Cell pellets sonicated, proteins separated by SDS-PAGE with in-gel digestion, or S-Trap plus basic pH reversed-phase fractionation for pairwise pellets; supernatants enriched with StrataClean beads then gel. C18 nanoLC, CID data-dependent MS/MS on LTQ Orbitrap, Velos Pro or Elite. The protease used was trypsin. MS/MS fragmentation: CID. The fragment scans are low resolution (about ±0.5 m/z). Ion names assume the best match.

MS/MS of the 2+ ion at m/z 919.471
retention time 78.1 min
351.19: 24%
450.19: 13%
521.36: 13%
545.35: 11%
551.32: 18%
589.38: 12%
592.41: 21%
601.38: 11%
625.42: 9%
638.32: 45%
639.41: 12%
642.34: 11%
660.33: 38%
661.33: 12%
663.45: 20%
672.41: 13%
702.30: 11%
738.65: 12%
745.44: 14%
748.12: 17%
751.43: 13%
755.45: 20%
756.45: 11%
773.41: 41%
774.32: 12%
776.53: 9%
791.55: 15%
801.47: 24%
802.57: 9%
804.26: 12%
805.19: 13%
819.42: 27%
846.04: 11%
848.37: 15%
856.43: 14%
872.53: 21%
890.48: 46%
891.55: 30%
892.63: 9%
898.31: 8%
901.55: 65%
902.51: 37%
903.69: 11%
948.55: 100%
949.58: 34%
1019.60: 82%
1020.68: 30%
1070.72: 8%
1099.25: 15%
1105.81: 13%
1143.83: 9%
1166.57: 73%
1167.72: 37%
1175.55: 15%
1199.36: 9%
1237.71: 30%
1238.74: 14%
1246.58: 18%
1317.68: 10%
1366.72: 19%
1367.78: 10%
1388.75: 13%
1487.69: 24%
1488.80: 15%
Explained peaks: y10 at 948.55, y11 at 1019.60, y12 at 1166.57, b8 at 890.48, y12+i at 1167.72, y10+i at 949.58, y11+i at 1020.68, y13 at 1237.71, y9 at 891.55, b7 at 819.42, b15 at 1487.69, y3 at 351.19, b7-H2O at 801.47, b8-H2O at 872.53, y6 at 592.41, y7 at 663.45, y14 at 1366.72, b12 at 1246.58, y15²⁺ at 748.12, b15+i at 1488.80, b11 at 1175.55, y13+i at 1238.74, y4 at 450.19, b14 at 1388.75, y5 at 521.36, b6 at 672.41, b5 at 601.38, b13 at 1317.68, y14+i at 1367.78, y8 at 776.53, b7-H2O+i at 802.57, y9+i at 892.63
Proposed peptide: TEIQEAFAGDIAAAVGFK (99%)
Modifications: none
Chemical formula: C83H128N20O27
Theoretical neutral mass: 1836.9258 Da
Share of listed intensity explained: 60%
Backbone bonds with an ion: 13 of 17
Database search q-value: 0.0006
Protein: Elongation factor G (fusA, A0A1M5ZRX4)
Precursor neutral mass: 1836.927 Da